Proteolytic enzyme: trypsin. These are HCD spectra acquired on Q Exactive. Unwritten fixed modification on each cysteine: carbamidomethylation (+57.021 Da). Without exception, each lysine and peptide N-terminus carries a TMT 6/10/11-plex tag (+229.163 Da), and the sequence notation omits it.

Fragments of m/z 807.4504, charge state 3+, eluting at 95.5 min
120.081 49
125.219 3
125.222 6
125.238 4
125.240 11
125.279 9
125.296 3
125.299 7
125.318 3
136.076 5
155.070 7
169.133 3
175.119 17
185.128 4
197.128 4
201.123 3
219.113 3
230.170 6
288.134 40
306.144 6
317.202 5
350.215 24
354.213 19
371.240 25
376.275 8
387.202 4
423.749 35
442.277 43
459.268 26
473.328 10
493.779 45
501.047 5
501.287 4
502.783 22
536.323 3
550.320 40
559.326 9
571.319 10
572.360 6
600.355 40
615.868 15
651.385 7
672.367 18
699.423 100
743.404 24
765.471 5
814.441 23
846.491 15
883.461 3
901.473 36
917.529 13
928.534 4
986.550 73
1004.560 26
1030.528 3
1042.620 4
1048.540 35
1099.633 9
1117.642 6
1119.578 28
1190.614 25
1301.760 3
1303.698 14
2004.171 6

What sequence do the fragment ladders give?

Charge 3+ and m/z 807.4504 put the neutral mass of the precursor at 2419.329 Da.

Reading the y ions from the C-terminus, with water plus a proton (19.018) as the start:
y1 175.119: +156.101 = R
y3 371.240: +196.121 = possibly P + V
y4 442.277: +71.037 = A
y5 571.319: +129.042 = E
y6 672.367: +101.048 = T
y7 743.404: +71.037 = A
y8 814.441: +71.037 = A
y9 901.473: +87.032 = S
y10 1048.540: +147.067 = F
y11 1119.578: +71.038 = A
y12 1190.614: +71.036 = A
y13 1303.698: +113.084 = L/I
Last y ion to whole peptide (MH+): 1116.64 = an unresolved gap

b ions in order from the N-terminus, measured from a proton (1.007):
b1 317.202: +316.195 = S with the terminal +229.16
b3 501.287: +184.085 = possibly P + S
b4 600.355: +99.068 = V
b5 699.423: +99.068 = V
b6 846.491: +147.068 = F
b7 917.529: +71.038 = A
b8 1004.560: +87.031 = S
b9 1117.642: +113.082 = L/I
b11 1301.760: +184.118 = possibly A + L/I

That gives S{184.085}VVFASLLAAFSAATEA{196.121}R; these steps do not settle the rest. L is written for L/I.

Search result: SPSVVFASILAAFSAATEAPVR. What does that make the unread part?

184.085: PS, 184.085 by calculation
196.121: PV, 196.121 by calculation
The peptide's calculated mass is 2419.331 Da.

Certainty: very strong
Assignments: 175.12 -> y_1, 371.24 -> y_3, 442.28 -> y_4, 571.32 -> y_5, 672.37 -> y_6, 743.40 -> y_7, 814.44 -> y_8, 901.47 -> y_9, 1048.54 -> y_10, 1119.58 -> y_11, 1190.61 -> y_12, 1303.70 -> y_13, 317.20 -> b_1, 501.29 -> b_3, 600.36 -> b_4, 699.42 -> b_5, 846.49 -> b_6, 917.53 -> b_7, 1004.56 -> b_8, 1117.64 -> b_9, 1301.76 -> b_11, 354.21 -> y_3-NH3, 883.46 -> y_9-H2O, 1030.53 -> y_10-H2O, 986.55 -> b_8-H2O, 1099.63 -> b_9-H2O, 572.36 -> a_4, 169.13 -> internal-PV-CO, 185.13 -> internal-LA, 197.13 -> internal-PV, 201.12 -> internal-SI, 219.11 -> internal-FA, 288.13 -> internal-FAS-H2O, 306.14 -> internal-FAS, 120.08 -> imm. F, 230.17 -> intact tag